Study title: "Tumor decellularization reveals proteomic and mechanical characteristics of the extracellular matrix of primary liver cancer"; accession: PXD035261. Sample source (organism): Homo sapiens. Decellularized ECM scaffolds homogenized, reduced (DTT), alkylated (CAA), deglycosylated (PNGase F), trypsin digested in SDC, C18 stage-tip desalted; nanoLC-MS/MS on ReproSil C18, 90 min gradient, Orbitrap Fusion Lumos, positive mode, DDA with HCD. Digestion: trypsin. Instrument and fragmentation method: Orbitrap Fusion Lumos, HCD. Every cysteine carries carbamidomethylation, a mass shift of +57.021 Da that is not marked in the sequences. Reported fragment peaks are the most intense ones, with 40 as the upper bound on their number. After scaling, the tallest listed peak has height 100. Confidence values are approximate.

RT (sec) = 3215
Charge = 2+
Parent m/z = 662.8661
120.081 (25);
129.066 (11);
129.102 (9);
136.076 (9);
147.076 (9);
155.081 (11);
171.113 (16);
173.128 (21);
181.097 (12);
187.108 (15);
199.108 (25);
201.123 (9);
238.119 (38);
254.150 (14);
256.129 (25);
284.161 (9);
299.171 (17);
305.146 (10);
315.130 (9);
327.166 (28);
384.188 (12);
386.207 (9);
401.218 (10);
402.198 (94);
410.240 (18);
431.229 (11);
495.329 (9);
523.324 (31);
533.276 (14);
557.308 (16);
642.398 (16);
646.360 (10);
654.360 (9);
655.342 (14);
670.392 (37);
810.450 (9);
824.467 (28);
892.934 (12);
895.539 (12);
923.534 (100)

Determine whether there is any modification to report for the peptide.
No, there is none to report.

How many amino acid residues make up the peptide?
It has 15 residues.

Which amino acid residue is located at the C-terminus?
Glycine, symbol G.

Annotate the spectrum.
147.076 y2; 305.146 y4; 402.198 y5; 655.342 y8; 401.218 b4; 557.308 b6; 670.392 b7; 824.467 b9; 923.534 b10; 129.066 y2-H2O; 384.188 y5-H2O; 642.398 a7; 895.539 a10; 155.081 internal PG; 171.113 internal PT-CO; 181.097 internal PT-H2O; 199.108 internal PT; 238.119 internal PTG-H2O; 254.150 internal PGV; 256.129 internal PTG; 327.166 internal PTGA; 410.240 internal PGVGV; 523.324 internal PGVGVL; 120.081 immonium F

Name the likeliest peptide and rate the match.
FPGVGVLPGVPTGAG
Confidence: confident
Other possibilities: none in contention

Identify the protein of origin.
Elastin (ELN, P15502), residues 160 to 174.

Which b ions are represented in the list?
b4, b6, b7, b9 and b10.

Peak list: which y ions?
y2, y4, y5 and y8.